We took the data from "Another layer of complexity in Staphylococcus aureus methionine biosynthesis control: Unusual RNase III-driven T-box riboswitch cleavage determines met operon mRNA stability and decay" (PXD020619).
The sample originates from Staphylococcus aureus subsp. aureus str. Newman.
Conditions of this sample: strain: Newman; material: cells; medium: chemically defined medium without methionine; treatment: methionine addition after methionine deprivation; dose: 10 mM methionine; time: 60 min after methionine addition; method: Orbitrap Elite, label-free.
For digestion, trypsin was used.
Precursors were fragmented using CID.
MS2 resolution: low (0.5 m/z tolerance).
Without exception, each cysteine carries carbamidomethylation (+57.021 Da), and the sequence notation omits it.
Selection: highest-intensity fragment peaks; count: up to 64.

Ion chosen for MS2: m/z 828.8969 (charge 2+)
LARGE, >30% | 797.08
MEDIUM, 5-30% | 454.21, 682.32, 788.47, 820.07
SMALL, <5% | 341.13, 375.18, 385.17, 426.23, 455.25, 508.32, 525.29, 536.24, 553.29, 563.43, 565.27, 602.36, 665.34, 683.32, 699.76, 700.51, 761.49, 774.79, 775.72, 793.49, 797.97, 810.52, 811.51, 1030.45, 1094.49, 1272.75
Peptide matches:
1) RVESMNM(ox)TEQIFR | medium
2) RVESM(ox)NMTEQIFR | very low
Positional isomers that this scan does not fully resolve.
Protein match: Transcription termination/antitermination protein NusG (nusG, P0C1S3); Residues: 30-42; Measured neutral mass: 1655.779 Da
Identified fragments under the best match:
m/z 563.43: y4
m/z 1094.49: b9
m/z 454.21: b4-18
m/z 820.07: prec-18^2+